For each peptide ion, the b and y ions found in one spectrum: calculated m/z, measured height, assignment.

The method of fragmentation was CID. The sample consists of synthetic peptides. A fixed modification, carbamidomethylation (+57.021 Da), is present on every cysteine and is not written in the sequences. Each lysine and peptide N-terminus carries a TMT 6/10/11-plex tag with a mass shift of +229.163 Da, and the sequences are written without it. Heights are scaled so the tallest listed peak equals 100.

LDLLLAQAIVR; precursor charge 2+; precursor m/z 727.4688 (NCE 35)
274.1874[1] "y2"
343.2543[14] "b1"
387.2714[2] "y3"
458.2812[91] "b2"
571.3653[27] "b3"
586.3671[8] "y5"
657.4042[26] "y6"
684.4493[47] "b4"
770.4883[33] "y7"
797.5334[42] "b5"
868.5705[18] "b6"
883.5724[30] "y8"
996.6291[100] "b7"
1067.6663[20] "b8"
1111.6833[36] "y10"
1180.7502[12] "b9"
1279.8187[9] "b10"

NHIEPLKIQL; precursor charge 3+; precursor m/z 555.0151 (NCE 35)
241.1397[2] "b2 2+"
260.1605[4] "y2"
297.6817[11] "b3 2+"
344.2131[2] "b1"
362.2030[67] "b4 2+"
373.2445[4] "y3"
410.7294[9] "b5 2+"
467.2714[8] "b6 2+"
470.8233[100] "y6 2+"
481.2720[28] "b2"
535.3445[3] "y7 2+"
591.8866[2] "y8 2+"
594.3561[12] "b3"
645.9003[38] "b7 2+"
702.4424[55] "b8 2+"
723.3987[48] "b4"
730.5024[9] "y4"
766.4717[2] "b9 2+"
843.5865[1] "y5"
940.6393[26] "y6"
1069.6819[3] "y7"

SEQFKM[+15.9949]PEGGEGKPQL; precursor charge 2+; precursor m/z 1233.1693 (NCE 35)
357.2133[2] "y3"
446.2448[6] "b2"
574.3034[8] "b3"
620.8404[1] "y10 2+"
694.3581[2] "y11 2+"
714.4711[8] "y4"
721.3718[8] "b4"
771.4926[62] "y5"
872.9870[1] "y12 2+"
900.5352[6] "y6"
946.5212[4] "y13 2+"
957.5566[9] "y7"
1010.5505[11] "y14 2+"
1014.5781[62] "y8"
1055.0663[100] "b13 2+"
1075.0718[4] "y15 2+"
1078.6298[52] "b5"
1103.5927[4] "b14 2+"
1143.6207[4] "y9"
1167.6219[40] "b15 2+"
1225.6652[4] "b6"
1240.6735[46] "y10"
1322.7179[2] "b7"
1387.7089[42] "y11"
1451.7605[34] "b8"
1508.7820[6] "b9"
1565.8033[3] "b10"
1694.8459[31] "b11"
1744.9668[6] "y12"
1751.8674[4] "b12"
1892.0352[4] "y13"

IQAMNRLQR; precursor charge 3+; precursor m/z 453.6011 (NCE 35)
175.1190[26] "y1"
208.6344[1] "y3 2+"
286.6850[6] "y4 2+"
303.1775[9] "y2"
343.2543[18] "b1"
409.2267[6] "y6 2+"
416.2616[24] "y3"
444.7452[11] "y7 2+"
471.3128[28] "b2"
472.2709[37] "b6 2+"
508.7745[18] "y8 2+"
528.8129[16] "b7 2+"
542.3500[51] "b3"
572.3627[5] "y4"
592.8422[100] "b8 2+"
673.3904[11] "b4"
787.4333[3] "b5"

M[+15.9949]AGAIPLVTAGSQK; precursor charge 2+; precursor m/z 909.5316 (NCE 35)
376.2757[6] "y1"
576.3013[24] "b4"
648.3878[6] "y4"
689.3854[53] "b5"
719.4249[6] "y5"
820.4726[18] "y6"
899.5222[6] "b7"
998.5906[6] "b8"
1129.6779[100] "y9"
1242.7620[12] "y10"
1370.8204[6] "y12"
1441.8575[12] "y13"
1442.7875[6] "b13"

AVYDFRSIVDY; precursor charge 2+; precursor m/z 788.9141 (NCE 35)
301.2073[4] "b1"
400.2757[6] "b2"
491.2714[4] "b6 2+"
534.7874[2] "b7 2+"
563.3391[3] "b3"
591.3295[4] "b8 2+"
640.8636[9] "b9 2+"
678.3660[89] "b4"
698.3771[100] "b10 2+"
752.3937[1] "y6"
825.4344[2] "b5"
899.4622[70] "y7"
1014.4891[2] "y8"
1068.5675[3] "b7"
1177.5524[4] "y9"
1276.6208[4] "y10"

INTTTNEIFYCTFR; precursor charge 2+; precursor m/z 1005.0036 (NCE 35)
322.1874[3] "y2"
343.2543[32] "b1"
423.2350[6] "y3"
457.2972[36] "b2"
558.3448[37] "b3"
583.2657[20] "y4"
659.3926[28] "b4"
746.3290[35] "y5"
760.4402[26] "b5"
833.8801[1] "y13 2+"
874.4832[42] "b6"
893.3975[64] "y6"
1006.4815[6] "y7"
1116.6099[78] "b8"
1135.5240[24] "y8"
1249.5670[40] "y9"
1263.6782[55] "b9"
1350.6147[54] "y10"
1426.7416[32] "b10"
1451.6624[45] "y11"
1552.7101[34] "y12"
1586.7722[8] "b11"
1666.7529[100] "y13"
1687.8199[3] "b12"
1834.8883[11] "b13"

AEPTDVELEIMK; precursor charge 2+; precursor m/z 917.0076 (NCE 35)
301.2073[11] "b1"
376.2757[19] "y1"
430.2499[54] "b2"
507.3162[25] "y2"
527.3027[2] "b3"
620.4003[27] "y3"
628.3503[4] "b4"
702.3863[1] "y10 2+"
743.3773[100] "b5"
749.4429[17] "y4"
842.4457[13] "b6"
862.5269[25] "y5"
971.4883[22] "b7"
991.5695[17] "y6"
1084.5724[10] "b8"
1090.6379[73] "y7"
1205.6649[5] "y8"
1213.6150[25] "b9"
1306.7125[3] "y9"
1326.6990[17] "b10"
1403.7654[59] "y10"
1457.7395[7] "b11"
1532.8080[6] "y11"

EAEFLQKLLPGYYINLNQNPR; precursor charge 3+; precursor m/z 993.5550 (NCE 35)
359.2128[2] "b1"
430.2499[1] "b2"
559.2925[4] "b3"
628.3162[3] "y5"
652.8843[27] "b7 2+"
706.3609[3] "b4"
709.4264[37] "b8 2+"
724.8677[4] "y12 2+"
741.4002[2] "y6"
765.9684[100] "b9 2+"
781.4097[1] "y13 2+"
814.4948[1] "b10 2+"
819.4450[3] "b5"
843.0056[3] "b11 2+"
855.4431[5] "y7"
924.5372[5] "b12 2+"
947.5035[3] "b6"
968.5272[4] "y8"
1006.0688[3] "b13 2+"
1016.5807[2] "y15 2+"
1062.6110[4] "b14 2+"
1080.6100[2] "y16 2+"
1119.6323[3] "b15 2+"
1131.5906[5] "y9"
1137.1520[2] "y17 2+"
1176.1744[2] "b16 2+"
1210.6863[5] "y18 2+"
1294.6538[2] "y10"
1297.2251[1] "b18 2+"
1304.7615[1] "b7"
1310.7261[5] "y20 2+"
1351.6753[3] "y11"
1354.2466[2] "b19 2+"
1402.7729[2] "b20 2+"
1417.8456[3] "b8"
1448.7281[62] "y12"
1530.9296[7] "b9"
1561.8121[6] "y13"
1674.8962[2] "y14"

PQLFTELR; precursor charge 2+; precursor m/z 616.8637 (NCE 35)
175.1190[2] "y1"
288.2030[67] "y2"
455.2816[11] "b2"
518.2933[3] "y4"
568.3656[16] "b3"
665.3617[8] "y5"
715.4340[16] "b4"
778.4457[6] "y6"
816.4817[14] "b5"
906.5043[3] "y7"
945.5243[100] "b6"
1058.6084[16] "b7"

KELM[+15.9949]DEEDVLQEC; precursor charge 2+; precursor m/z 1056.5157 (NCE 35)
436.1497[5] "y3"
549.2337[7] "y4"
587.4281[6] "b1"
610.8335[2] "b6 2+"
648.3021[3] "y5"
675.3548[6] "b7 2+"
716.4707[7] "b2"
732.8682[42] "b8 2+"
763.3291[1] "y6"
782.4025[52] "b9 2+"
829.5547[9] "b3"
838.9445[56] "b10 2+"
892.3717[1] "y7"
902.9738[76] "b11 2+"
967.4951[100] "b12 2+"
976.5901[5] "b4"
1021.4142[8] "y8"
1091.6171[22] "b5"
1220.6597[5] "b6"
1349.7023[7] "b7"
1464.7292[14] "b8"
1563.7976[17] "b9"
1676.8817[17] "b10"
1804.9403[3] "b11"

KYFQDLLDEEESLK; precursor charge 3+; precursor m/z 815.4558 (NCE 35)
375.7494[2] "b2 2+"
376.2757[20] "y1"
449.2836[4] "b3 2+"
489.3598[10] "y2"
513.3129[6] "b4 2+"
570.8263[100] "b5 2+"
576.3918[24] "y3"
587.4281[3] "b1"
627.3683[30] "b6 2+"
683.9104[35] "b7 2+"
705.4344[20] "y4"
741.4238[92] "b8 2+"
750.4915[3] "b2"
805.9451[10] "b9 2+"
834.4770[12] "y5"
870.4664[31] "b10 2+"
897.5599[2] "b3"
934.9877[33] "b11 2+"
963.5196[22] "y6"
978.5038[17] "b12 2+"
1025.6184[8] "b4"
1035.0458[7] "b13 2+"
1078.5465[20] "y7"
1140.6454[4] "b5"
1191.6306[7] "y8"
1253.7294[3] "b6"
1304.7147[10] "y9"
1366.8135[2] "b7"
1419.7416[2] "y10"
1481.8405[1] "b8"

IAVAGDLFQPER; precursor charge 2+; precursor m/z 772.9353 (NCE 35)
343.2543[29] "b1"
401.2143[12] "y3"
414.2914[32] "b2"
513.3598[32] "b3"
529.2729[3] "y4"
584.3969[23] "b4"
641.4184[7] "b5"
676.3413[7] "y5"
756.4453[93] "b6"
789.4254[100] "y6"
869.5294[14] "b7"
904.4523[4] "y7"
961.4738[25] "y8"
1016.5978[10] "b8"
1032.5109[43] "y9"
1131.5793[23] "y10"
1144.6564[34] "b9"
1202.6165[62] "y11"
1370.7517[11] "b11"

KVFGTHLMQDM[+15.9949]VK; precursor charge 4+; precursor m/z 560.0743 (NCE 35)
311.6934[3] "y3 2+"
343.7519[3] "b2 2+"
369.2069[3] "y4 2+"
376.2757[80] "y1"
376.9025[33] "b6 3+"
414.5972[53] "b7 3+"
416.2210[3] "y8 3+"
417.2861[3] "b3 2+"
433.2362[17] "y5 2+"
445.7968[7] "b4 2+"
458.2774[23] "b8 3+"
475.3441[47] "y2"
496.3207[13] "b5 2+"
498.7564[10] "y6 2+"
500.9636[67] "b9 3+"
517.9335[3] "y11 3+"
539.3058[100] "b10 3+"
550.9564[40] "y12 3+"
555.2985[3] "y7 2+"
564.8502[47] "b6 2+"
587.4281[3] "b1"
588.3177[93] "b11 3+"
621.3922[100] "b7 2+"
622.3796[30] "y3"
674.3517[3] "y9 2+"
686.4965[40] "b2"
702.8625[3] "y10 2+"
737.4065[23] "y4"
750.9417[20] "b9 2+"
776.3967[3] "y11 2+"
808.4551[7] "b10 2+"
865.4651[10] "y5"
881.9728[3] "b11 2+"
991.6341[3] "b5"